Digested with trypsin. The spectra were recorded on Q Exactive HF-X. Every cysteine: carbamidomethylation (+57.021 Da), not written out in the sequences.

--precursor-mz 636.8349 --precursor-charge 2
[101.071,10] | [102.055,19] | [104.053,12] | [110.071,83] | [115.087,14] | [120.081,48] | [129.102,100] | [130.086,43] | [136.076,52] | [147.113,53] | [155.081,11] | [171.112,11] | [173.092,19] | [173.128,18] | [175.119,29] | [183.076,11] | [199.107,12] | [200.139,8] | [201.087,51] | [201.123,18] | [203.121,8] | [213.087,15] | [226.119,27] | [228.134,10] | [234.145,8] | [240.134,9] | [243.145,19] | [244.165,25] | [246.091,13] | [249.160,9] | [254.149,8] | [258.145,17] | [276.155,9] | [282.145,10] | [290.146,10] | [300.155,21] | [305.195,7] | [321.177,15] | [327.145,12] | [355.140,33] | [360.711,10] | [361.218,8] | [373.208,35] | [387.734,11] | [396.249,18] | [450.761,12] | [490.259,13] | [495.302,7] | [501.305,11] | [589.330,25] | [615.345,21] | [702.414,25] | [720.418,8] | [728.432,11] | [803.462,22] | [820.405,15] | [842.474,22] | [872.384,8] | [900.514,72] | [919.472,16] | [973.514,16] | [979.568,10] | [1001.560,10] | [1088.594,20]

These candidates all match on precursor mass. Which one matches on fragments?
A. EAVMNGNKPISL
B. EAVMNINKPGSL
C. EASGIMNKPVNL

Choose B, EAVMNINKPGSL.

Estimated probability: 99%
Assignments: 102.055: a1, 104.053: immonium M, 173.092: a2, 183.076: b2-H2O, 201.087: b2, 201.123: y2-H2O, 258.145: y3-H2O, 276.155: y3, 282.145: b3-H2O, 300.155: b3, 373.208: y4, 490.259: b9-H2O²⁺, 501.305: y5, 615.345: y6, 728.432: y7, 842.474: y8, 973.514: y9